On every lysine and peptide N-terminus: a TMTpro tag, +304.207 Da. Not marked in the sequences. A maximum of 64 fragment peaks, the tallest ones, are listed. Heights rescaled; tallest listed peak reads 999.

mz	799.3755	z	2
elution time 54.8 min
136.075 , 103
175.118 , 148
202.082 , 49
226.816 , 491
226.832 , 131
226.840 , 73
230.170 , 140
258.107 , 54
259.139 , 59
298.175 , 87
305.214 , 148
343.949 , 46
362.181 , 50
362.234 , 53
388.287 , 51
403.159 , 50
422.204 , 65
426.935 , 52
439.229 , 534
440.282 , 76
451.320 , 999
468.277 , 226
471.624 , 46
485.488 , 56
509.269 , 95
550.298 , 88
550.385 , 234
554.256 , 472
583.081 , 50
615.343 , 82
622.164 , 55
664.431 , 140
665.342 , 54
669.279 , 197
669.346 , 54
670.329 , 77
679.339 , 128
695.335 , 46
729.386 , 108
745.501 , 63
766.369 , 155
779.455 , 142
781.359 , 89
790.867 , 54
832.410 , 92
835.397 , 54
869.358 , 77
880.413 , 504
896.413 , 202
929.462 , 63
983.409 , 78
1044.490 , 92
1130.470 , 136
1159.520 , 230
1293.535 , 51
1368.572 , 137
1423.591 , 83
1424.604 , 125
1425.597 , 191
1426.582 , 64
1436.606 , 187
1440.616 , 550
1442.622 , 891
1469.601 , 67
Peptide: YFNAEDDYTR
Probability correct: 99%
Runners-up: none in contention
PTMs: only the fixed ones
Precursor mass error: -1.0 ppm
Intensity explained: 29%
Backbone bonds with an ion: 7 of 9
Observed mass: 1596.736 Da
Labelled peaks:
136.075,immonium Y
175.118,y1
259.139,y2-NH3
305.214,cleaved tag
422.204,y3-NH3
439.229,y3
440.282,a1
468.277,b1
554.256,y4
615.343,b2
669.279,y5
729.386,b3
790.867,parent-NH3++
869.358,y7
929.462,b5
983.409,y8
1044.490,b6
1130.470,y9
1159.520,b7

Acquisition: Digest: trypsin. Measurements were performed with Orbitrap Fusion Lumos as the instrument.